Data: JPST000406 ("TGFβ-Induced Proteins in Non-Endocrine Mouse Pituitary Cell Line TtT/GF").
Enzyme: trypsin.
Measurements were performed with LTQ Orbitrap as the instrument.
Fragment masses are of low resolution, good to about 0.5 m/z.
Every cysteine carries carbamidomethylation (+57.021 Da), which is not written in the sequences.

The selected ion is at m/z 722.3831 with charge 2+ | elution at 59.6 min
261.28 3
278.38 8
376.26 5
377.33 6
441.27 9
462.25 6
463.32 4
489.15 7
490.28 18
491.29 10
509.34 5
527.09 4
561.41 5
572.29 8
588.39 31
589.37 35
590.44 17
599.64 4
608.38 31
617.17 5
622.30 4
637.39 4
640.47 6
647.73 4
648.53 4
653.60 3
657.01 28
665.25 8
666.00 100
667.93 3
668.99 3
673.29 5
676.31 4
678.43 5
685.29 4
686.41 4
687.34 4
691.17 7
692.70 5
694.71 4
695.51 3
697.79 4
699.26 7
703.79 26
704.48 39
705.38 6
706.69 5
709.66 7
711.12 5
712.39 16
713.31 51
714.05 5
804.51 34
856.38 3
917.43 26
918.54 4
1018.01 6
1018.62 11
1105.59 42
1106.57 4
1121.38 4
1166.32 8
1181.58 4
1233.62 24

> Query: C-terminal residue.
Arginine (R)

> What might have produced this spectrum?
1. IPQSTLSEFYPR[+6.0201] [0.99]

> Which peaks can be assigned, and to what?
{"666.00": "y11 2+", "713.31": "prec-H2O 2+", "1105.59": "y9", "804.51": "y6", "608.38": "y10-H2O 2+", "588.39": "y4", "657.01": "y11-H2O 2+", "917.43": "y7", "1233.62": "y10", "1018.62": "y8", "441.27": "y3", "1166.32": "b10", "278.38": "y2", "640.47": "b6", "509.34": "b5-H2O", "622.30": "b6-H2O", "1106.57": "y9 13C", "918.54": "y7 13C", "261.28": "y2-NH3", "856.38": "b8"}

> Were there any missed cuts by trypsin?
No missed cleavages.

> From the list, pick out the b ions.
b6, b8 and b10.

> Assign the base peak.
m/z 666.00 is labelled y11 2+, which refers to the last 11 residues (PQSTLSEFYPR), charge 2+.